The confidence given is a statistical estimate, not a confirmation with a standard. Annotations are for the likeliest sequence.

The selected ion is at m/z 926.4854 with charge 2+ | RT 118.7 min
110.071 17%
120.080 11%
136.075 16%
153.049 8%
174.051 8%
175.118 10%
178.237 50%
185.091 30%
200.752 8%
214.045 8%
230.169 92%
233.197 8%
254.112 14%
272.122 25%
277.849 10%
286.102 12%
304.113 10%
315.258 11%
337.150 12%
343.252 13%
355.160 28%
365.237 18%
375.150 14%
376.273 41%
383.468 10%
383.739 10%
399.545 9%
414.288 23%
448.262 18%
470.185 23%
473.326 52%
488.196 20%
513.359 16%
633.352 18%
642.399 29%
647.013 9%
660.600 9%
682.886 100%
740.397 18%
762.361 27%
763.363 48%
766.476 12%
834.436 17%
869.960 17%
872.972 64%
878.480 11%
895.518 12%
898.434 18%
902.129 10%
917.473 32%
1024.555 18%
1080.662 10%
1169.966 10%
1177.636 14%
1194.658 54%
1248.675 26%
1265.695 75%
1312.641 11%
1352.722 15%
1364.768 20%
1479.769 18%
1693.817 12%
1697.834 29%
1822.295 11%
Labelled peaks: 682.886 (y(10)^2); 230.169 (tag ion); 1265.695 (y(9)); 1194.658 (y(8)); 376.273 (y(1)); 917.473 (p-H2O^2); 185.091 (b(2)); 355.160 (b(4)-H2O); 1248.675 (y(9)-NH3); 272.122 (b(3)); 470.185 (b(5)-H2O); 1364.768 (y(10)); 488.196 (b(5)); 633.352 (y(9)^2); 740.397 (y(11)^2); 1024.555 (y(6)); 834.436 (y(13)^2); 869.960 (y(14)^2); 1177.636 (y(8)-NH3); 254.112 (b(3)-H2O); 375.150 (ASTD internal); 895.518 (y(5)); 766.476 (y(4)); 286.102 (STD-H2O internal); 878.480 (y(5)-NH3); 120.080 (immonium F); 304.113 (STD internal)
Best match: [Acetyl]-AASTDVAGLEESFRK[TMT6plex]
Confidence: high
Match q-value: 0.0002; From protein: Tubulin polymerization-promoting protein family member 3 (TPPP3, A0ABI7W862); Organism: Felis catus; Stretches of unproven order: G8-L9, S12-R14

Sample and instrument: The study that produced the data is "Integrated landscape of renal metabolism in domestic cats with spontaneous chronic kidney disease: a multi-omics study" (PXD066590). Taxon: Felis catus. Sample details: material: kidney cortex. Proteins were proteolysed with trypsin. The peptides were measured on Orbitrap Fusion Lumos.